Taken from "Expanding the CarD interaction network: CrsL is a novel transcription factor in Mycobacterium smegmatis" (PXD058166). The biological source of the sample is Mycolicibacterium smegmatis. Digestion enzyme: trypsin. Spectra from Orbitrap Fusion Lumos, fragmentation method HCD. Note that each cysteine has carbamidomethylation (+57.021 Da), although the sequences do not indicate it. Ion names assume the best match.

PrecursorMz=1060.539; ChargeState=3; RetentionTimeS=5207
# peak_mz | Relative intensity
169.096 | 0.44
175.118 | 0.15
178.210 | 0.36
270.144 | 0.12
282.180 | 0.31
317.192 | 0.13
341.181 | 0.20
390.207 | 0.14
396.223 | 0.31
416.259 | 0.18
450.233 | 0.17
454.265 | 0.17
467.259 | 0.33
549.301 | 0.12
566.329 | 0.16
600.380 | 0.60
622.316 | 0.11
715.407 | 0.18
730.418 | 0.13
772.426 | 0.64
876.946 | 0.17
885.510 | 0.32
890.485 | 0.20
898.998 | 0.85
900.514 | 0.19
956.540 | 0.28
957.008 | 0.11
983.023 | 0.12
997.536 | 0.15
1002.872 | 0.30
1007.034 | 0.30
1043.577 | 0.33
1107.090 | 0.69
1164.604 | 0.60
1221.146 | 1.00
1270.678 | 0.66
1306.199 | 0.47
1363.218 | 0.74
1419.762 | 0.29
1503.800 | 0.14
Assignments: y1 +R at 175.118, y4 +GSA at 390.207, y7 +QVL at 730.418, y9 +AV at 900.514
Best candidate: ALANANMTIGDIDLYEINEAFAVQVLGSAR
Reliability: 60%
Probably co-isolated: ATPALNAVLDSLTDQRGAEVLSALGDALVAAR [z=3] - b3 at 270.144, y3 at 317.192, b4 at 341.181, y4 at 416.259, b5 at 454.265, y6 at 600.380, y7 at 715.407, y8 at 772.426, y9 at 885.510, y11 at 1043.577